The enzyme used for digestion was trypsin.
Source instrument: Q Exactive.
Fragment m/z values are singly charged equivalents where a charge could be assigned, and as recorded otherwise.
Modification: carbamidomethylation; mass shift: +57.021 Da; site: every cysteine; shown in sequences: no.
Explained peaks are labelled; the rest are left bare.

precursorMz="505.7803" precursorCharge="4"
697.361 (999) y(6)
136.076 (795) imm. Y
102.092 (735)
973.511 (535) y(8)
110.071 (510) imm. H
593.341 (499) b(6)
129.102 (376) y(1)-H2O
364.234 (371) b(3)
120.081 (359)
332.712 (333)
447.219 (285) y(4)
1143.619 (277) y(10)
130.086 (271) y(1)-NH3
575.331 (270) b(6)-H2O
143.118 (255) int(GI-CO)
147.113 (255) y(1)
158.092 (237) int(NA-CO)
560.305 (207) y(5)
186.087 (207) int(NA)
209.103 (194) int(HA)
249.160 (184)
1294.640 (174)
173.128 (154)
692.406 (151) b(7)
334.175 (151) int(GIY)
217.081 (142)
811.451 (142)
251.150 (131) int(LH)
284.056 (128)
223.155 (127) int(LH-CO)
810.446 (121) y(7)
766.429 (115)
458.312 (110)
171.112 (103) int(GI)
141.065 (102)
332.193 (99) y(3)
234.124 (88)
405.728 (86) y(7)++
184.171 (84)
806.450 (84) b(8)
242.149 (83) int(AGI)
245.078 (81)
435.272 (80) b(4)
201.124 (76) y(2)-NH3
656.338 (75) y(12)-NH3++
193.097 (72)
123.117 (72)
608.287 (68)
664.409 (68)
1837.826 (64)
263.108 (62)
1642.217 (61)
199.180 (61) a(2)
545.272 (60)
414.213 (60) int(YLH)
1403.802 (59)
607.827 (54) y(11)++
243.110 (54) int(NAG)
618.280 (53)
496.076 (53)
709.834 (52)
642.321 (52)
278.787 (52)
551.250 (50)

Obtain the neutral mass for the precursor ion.
Result 2019.092 Da; calc: (m/z − 1.00728) × 4.

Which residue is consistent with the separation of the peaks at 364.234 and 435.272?
That is a gap of 71.038, so it matches alanine (A) (residue mass 71.037).

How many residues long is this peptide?
The peptide has 19 residues.

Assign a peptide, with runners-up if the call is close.
ILHATGVNAGIYLHIDNAK
Posterior probability: 95%

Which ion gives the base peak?
The annotation at m/z 697.361 is y(6), which stands for the last 6 residues (HIDNAK), charge 1+.

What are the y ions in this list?
y1, y3, y4, y5, y6, y7, y8, y10 and y11.

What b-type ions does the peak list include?
b3, b4, b6, b7 and b8.

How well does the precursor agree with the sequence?
Calculated m/z 505.7798 implies an error of +1.0 ppm.